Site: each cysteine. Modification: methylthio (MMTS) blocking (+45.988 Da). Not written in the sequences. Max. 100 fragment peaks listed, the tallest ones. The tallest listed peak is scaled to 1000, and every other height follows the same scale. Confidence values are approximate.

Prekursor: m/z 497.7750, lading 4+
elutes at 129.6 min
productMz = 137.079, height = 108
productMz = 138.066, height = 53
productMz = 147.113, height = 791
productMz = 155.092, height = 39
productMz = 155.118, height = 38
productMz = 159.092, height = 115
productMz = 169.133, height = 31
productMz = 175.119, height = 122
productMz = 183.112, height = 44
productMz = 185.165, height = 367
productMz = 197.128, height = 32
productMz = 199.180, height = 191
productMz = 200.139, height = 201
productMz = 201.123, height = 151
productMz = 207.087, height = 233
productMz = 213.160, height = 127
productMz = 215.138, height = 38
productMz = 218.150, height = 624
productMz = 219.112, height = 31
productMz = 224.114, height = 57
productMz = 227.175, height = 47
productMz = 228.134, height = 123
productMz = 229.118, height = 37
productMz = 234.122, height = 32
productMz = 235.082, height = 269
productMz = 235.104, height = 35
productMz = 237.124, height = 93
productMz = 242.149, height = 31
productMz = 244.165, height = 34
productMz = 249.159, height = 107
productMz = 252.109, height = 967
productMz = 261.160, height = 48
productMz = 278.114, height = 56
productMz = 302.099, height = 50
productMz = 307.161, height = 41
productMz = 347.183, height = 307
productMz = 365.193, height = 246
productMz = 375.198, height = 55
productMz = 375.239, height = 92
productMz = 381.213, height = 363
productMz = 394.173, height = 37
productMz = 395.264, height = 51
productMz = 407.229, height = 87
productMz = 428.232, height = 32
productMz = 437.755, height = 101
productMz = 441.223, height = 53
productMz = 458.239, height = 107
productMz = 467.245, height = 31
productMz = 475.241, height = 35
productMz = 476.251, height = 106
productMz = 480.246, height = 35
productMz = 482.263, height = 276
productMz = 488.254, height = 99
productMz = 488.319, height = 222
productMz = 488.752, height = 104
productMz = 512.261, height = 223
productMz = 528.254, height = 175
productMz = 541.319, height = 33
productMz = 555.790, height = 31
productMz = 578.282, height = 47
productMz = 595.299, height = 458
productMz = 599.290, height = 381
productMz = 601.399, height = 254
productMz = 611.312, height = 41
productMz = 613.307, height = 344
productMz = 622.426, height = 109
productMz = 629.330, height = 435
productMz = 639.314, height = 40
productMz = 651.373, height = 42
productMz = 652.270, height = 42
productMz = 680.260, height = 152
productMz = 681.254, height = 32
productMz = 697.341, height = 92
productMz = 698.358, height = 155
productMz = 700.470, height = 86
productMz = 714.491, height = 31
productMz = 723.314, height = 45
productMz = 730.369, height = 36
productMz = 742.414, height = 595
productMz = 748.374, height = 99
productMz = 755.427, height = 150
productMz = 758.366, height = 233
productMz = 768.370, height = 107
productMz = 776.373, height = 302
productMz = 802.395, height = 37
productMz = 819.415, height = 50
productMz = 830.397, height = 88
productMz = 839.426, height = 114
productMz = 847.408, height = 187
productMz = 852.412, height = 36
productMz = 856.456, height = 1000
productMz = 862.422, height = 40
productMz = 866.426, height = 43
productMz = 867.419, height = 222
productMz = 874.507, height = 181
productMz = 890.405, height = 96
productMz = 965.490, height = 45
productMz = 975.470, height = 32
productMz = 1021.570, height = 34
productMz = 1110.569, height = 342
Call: VLIYNFKPMALVASHER - high
Formula: C92H146N24O23S | Calculated mass: 1987.0713 Da | Mass error: -0.2 ppm | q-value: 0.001 | Protein's organism: Saccharomyces cerevisiae
Explained peaks:
599.290 y_5+
185.165 a_2+
1110.569 y_10+
528.254 y_4+
698.358 y_6+
213.160 b_2+
175.119 y_1+
441.223 y_3+
555.790 y_10++

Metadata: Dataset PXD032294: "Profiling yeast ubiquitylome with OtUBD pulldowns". organism=Saccharomyces cerevisiae. Sample conditions: material: whole cell lysate, affinity pulldown eluate; medium: YPD; time: mid-exponential phase. Proteins were cut into peptides with trypsin. The instrument in this experiment was Q Exactive.